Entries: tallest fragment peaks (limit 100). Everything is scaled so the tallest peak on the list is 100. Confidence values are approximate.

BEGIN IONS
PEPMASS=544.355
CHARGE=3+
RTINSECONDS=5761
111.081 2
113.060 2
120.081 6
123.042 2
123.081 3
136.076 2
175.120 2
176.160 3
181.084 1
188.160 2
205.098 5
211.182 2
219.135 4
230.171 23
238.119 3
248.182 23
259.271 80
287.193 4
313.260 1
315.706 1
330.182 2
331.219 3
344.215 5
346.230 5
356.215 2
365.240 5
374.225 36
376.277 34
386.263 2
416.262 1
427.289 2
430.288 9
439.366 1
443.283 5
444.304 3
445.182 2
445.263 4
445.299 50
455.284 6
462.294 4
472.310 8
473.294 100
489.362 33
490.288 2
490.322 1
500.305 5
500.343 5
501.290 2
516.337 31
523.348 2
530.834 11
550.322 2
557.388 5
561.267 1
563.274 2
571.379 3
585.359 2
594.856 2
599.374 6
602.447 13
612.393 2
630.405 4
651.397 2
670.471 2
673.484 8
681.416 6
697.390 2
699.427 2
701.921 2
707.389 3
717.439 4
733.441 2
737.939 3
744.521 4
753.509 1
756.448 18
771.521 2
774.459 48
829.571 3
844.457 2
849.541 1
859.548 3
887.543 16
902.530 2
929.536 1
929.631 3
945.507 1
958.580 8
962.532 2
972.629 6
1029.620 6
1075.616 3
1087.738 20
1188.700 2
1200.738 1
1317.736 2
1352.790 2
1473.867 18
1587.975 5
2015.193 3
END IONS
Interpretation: [+229.1629]-TVISSGLAALLK[+229.1629] - confident
Mods: a TMT 6/10/11-plex tag on the N-terminus and a TMT 6/10/11-plex tag on K12 | Chemical formula: C69[13C]8H137N15[15N]2O20 | Calculated monoisotopic mass: 1630.0435 Da | Bonds covered: 10 of 11 | Organism: Bacillus subtilis | Observed mass: 1630.043 Da
Ions assigned:
- 230.171: whole tag
- 331.219: b1
- 376.277: y1
- 430.288: b2
- 489.362: y2
- 602.447: y3
- 612.393: b4-H2O
- 630.405: b4
- 673.484: y4
- 699.427: b5-H2O
- 717.439: b5
- 744.521: y5
- 756.448: b6-H2O
- 774.459: b6
- 859.548: a7
- 887.543: b7
- 958.580: b8
- 1029.620: b9

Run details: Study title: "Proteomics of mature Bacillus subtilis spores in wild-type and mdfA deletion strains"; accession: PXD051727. Organism: Bacillus subtilis PY79. Experimental condition: strain: PY79; material: mature spores; extract: high pH reversed-phase peptide fraction; fraction: 8. Proteins were digested with trypsin. The experiment used Orbitrap Fusion as its mass spectrometer.